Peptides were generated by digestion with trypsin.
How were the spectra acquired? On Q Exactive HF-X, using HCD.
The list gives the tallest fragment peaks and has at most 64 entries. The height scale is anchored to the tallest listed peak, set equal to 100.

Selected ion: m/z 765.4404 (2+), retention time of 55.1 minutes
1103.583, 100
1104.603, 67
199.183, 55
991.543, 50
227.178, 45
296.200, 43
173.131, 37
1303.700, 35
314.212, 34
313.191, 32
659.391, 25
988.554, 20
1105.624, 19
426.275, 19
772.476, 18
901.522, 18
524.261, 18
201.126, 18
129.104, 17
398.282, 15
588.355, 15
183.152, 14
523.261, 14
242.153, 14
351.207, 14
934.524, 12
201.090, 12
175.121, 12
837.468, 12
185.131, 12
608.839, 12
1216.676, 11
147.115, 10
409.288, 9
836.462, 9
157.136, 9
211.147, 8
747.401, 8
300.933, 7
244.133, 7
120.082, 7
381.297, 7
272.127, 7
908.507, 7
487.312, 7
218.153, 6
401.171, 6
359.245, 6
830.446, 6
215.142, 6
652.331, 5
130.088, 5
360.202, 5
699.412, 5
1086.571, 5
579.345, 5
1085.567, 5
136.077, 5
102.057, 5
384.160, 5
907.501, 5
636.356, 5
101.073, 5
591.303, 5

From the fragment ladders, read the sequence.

In neutral form, the 2+ precursor at m/z 765.4404 has a mass of 1528.866 Da.

From a start of water plus a proton (19.018), the y ions read from the C-terminal end:
y1 175.121: +156.103 = R
y3 359.245: +184.124 = possibly A + L/I
y5 588.355: +229.110 = possibly Q + T
y6 659.391: +71.036 = A
y7 772.476: +113.085 = L/I
y8 901.522: +129.046 = E
y9 988.554: +87.032 = S
y10 1103.583: +115.029 = a gap consistent with D
y11 1216.676: +113.093 = L/I
y12 1303.700: +87.024 = S
Remainder from the last y ion to MH+: 226.17 = a gap consistent with L/I + L/I

The b ladder begins at 1.007 (a proton) and is read from the N-terminus:
b2 227.178: +226.171 = a gap consistent with L/I + L/I
b3 314.212: +87.034 = S

Result: {226.171}SL{115.029}SELA{229.110}{184.124}R, incomplete where a mass is shown. Any L could be I.

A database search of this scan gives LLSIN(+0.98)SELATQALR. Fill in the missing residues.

226.171 = LL (calculated 226.168)
115.029 = N(+0.98) (calculated 115.027)
229.110 = TQ (calculated 229.106)
184.124 = AL (calculated 184.121)
Calculated mass 1528.846 Da; observed 1528.866 Da.

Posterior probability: 99%
Fragment annotation: {"101.073": "immonium Q", "102.057": "immonium E", "157.136": "int(LA-CO)", "173.131": "int(LS-CO)", "175.121": "y1", "185.131": "int(LA)", "199.183": "a2", "201.126": "int(LS)", "227.178": "b2", "296.200": "b3-H2O", "313.191": "int(QAL)", "314.212": "b3", "359.245": "y3", "409.288": "b4-H2O", "588.355": "y5", "608.839": "y11++", "659.391": "y6", "772.476": "y7", "901.522": "y8", "988.554": "y9", "1085.567": "y10-H2O", "1086.571": "y10-H2O 13C", "1103.583": "y10", "1216.676": "y11", "1303.700": "y12"}